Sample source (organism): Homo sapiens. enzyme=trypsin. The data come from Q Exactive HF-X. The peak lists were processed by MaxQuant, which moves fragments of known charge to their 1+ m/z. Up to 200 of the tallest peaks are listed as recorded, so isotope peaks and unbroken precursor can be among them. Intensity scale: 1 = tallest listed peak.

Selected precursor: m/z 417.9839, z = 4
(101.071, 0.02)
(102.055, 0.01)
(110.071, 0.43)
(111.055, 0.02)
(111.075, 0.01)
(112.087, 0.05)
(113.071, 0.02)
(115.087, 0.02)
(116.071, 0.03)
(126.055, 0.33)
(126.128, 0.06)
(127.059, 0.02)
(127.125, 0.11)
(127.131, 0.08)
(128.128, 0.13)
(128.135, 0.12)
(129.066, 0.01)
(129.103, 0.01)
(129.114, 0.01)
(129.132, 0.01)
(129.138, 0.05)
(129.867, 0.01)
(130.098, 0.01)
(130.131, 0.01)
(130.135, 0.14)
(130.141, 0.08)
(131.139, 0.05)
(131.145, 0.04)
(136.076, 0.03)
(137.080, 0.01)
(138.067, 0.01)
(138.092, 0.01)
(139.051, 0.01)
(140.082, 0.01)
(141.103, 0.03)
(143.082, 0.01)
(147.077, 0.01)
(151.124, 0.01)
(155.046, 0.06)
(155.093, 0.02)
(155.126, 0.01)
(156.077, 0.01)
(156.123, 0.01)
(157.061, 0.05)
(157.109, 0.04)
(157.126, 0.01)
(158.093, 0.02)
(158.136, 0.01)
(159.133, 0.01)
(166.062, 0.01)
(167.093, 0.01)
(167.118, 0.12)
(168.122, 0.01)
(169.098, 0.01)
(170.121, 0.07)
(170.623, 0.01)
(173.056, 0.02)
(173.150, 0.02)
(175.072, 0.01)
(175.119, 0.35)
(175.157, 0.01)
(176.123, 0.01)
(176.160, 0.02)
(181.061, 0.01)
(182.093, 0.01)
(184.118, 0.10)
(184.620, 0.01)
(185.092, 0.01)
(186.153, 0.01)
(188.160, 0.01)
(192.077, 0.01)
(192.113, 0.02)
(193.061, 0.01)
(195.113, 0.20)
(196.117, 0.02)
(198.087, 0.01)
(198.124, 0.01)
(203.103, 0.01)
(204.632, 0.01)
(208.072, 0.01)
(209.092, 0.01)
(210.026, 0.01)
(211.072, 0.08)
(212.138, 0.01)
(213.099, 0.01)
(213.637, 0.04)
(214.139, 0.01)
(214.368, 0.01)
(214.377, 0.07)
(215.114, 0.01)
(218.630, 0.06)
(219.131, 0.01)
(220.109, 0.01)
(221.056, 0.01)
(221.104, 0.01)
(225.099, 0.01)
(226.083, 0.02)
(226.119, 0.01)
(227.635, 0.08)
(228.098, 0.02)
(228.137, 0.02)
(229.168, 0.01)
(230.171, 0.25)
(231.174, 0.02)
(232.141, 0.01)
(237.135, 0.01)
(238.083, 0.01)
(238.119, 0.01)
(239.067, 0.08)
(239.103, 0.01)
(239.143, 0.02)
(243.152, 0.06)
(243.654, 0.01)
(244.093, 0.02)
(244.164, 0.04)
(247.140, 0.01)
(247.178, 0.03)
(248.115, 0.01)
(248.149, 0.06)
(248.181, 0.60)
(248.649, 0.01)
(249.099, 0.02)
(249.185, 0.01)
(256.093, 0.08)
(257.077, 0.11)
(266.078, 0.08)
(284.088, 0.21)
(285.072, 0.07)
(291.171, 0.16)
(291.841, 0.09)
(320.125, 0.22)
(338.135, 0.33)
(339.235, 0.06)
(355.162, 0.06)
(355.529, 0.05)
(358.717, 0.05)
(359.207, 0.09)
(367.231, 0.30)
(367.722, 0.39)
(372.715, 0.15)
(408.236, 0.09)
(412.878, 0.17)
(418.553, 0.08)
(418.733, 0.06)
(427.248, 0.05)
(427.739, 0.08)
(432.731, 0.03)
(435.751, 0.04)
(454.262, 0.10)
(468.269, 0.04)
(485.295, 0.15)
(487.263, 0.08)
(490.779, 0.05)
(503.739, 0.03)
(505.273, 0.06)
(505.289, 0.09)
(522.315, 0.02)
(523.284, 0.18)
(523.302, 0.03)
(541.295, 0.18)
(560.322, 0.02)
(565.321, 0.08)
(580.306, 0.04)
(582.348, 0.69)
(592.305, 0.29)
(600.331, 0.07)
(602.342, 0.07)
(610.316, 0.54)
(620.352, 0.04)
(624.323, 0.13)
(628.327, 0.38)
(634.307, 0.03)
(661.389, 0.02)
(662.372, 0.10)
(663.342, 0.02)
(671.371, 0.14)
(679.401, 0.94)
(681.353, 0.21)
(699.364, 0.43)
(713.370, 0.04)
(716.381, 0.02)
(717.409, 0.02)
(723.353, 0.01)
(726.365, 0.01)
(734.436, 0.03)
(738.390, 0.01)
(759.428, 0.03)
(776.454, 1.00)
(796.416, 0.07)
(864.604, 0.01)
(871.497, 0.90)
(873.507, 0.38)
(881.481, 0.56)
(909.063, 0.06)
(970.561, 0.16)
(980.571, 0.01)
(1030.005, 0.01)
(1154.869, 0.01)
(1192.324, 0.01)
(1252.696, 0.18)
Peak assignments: 175.119 y1 +R, 485.295 y4 +PGR, 243.152 y4++, 582.348 y5 +P, 679.401 y6 +P, 776.454 y7 +P, 873.507 y8 +P, 291.841 y8+++, 970.561 y9 +P, 367.231 b1 +(tmt)-H, 184.118 b1++, 454.262 b2 +S, 227.635 b2++, 541.295 b3 +S, 628.327 b4 +S, 699.364 b5 +A, 796.416 b6 +P, 157.109 y1-H2O, 158.093 y1-NH3, 468.269 y4-NH3, 565.321 y5-NH3, 662.372 y6-NH3, 759.428 y7-NH3, 218.630 b2-H2O++, 523.284 b3-H2O, 610.316 b4-H2O, 681.353 b5-H2O, 339.235 a1, 600.331 a4, 671.371 a5, 141.103 AP-CO internal, 147.077 SS-CO internal, 157.061 SS-H2O internal, 167.118 PP-CO internal, 169.098 AP internal, 175.072 SS internal, 195.113 PP internal, 408.236 PPGR internal, 505.289 PPPGR internal, 602.342 PPPPGR internal, 110.071 imm(H), 112.087 imm(R-NH3), 129.114 imm(R), 230.171 tag ion, 126.128 reporter, 127.125 reporter, 127.131 reporter, 128.128 reporter, 128.135 reporter, 129.132 reporter, 129.138 reporter, 130.131 reporter, 130.135 reporter, 130.141 reporter, 131.139 reporter, 131.145 reporter, 111.075 imm(H) 13C, 168.122 PP-CO internal 13C, 176.123 y1 13C, 184.620 b1++ 13C, 196.117 PP internal 13C, 219.131 b2-H2O++ 13C, 228.137 b2++ 13C, 231.174 tag ion 13C, 243.654 y4++ 13C
Ranked matches:
1) (tmt)-HSSSAPPPPPPGRR (99%)
Elemental formula: C70[13C]4H118N23[15N]O20
Calculated monoisotopic mass: 1667.9059 Da
Mass error: +0.4 ppm
Bond coverage: 11 of 13
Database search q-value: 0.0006
Organism: Homo sapiens
Order taken from the database: P11-R13